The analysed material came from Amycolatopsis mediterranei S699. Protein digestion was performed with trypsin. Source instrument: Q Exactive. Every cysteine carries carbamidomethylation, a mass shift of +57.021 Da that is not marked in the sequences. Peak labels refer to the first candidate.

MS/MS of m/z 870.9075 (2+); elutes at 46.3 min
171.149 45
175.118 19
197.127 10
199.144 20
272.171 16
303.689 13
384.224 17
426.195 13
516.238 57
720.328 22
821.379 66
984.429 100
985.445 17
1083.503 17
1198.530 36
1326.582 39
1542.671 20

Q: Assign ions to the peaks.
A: 175.118 [y1 +R]; 516.238 [y4 +PED]; 720.328 [y6 +GF]; 821.379 [y7 +T]; 984.429 [y8 +Y]; 1083.503 [y9 +V]; 1198.530 [y10 +D]; 1326.582 [y12 +GA]; 1542.671 [y14 +SE]; 199.144 [b2 +VV]; 171.149 [a2]

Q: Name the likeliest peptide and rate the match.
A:
* VVSEGADVYTGFPEDR	0.99

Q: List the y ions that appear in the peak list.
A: y1, y4, y6, y7, y8, y9, y10, y12 and y14.

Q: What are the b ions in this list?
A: b2.